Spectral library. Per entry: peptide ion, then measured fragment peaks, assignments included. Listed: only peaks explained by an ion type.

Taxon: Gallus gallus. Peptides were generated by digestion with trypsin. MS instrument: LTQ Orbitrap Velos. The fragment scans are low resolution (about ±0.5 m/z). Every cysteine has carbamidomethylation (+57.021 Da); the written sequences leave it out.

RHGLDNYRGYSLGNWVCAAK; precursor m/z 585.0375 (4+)
367.7 14 y6 2+
424.8 9 y7 2+
449.3 50 y4
450.2 9 y4 isotope
497.6 15 b13 3+
535.5 28 b9 2+ or b14 3+
548.4 67 y5
549.4 24 y5 isotope
597.7 44 b15 3+
630.7 13 b16 3+
660.4 27 b11 2+
717.2 63 b12 2+
734.4 23 y6
735.5 5 y6 isotope
745.7 53 b13 2+
802.7 100 b14 2+
848.5 3 y7
895.9 30 b15 2+
905.6 4 y8
Confidence: 0.99

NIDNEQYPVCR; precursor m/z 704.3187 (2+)
228.1 8 b2
335.3 7 y2
434.3 5 y3
531.3 100 y4
532.4 21 y4 isotope
586.4 9 b5
822.5 11 y6
860.5 34 b7-NH3
861.5 7 b7-NH3 isotope
877.6 21 b7
878.4 5 b7 isotope
974.5 8 b8
1180.7 19 y9
1181.8 9 y9 isotope
Confidence: 0.98